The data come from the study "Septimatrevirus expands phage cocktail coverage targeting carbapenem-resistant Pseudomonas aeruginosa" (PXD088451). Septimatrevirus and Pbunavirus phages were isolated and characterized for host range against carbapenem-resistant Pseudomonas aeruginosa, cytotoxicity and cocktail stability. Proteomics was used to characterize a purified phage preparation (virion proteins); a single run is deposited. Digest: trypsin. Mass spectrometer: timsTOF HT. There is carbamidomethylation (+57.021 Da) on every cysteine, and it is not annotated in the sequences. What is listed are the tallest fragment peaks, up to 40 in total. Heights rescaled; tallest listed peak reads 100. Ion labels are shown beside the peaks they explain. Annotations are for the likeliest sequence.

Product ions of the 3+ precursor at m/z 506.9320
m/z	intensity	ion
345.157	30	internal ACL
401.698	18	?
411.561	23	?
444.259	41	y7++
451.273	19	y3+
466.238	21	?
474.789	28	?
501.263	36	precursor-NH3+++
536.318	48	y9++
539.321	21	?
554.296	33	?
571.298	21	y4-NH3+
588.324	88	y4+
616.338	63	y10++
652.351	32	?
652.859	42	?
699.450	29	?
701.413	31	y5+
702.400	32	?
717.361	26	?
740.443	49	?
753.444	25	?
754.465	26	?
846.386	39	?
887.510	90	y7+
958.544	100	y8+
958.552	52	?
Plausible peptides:
#1 DTACLASVLHLYR | 99%
Theoretical neutral mass: 1517.7660 Da
Precursor error: +5.3 ppm
Bonds covered: 7 of 12
Measured neutral mass: 1517.774 Da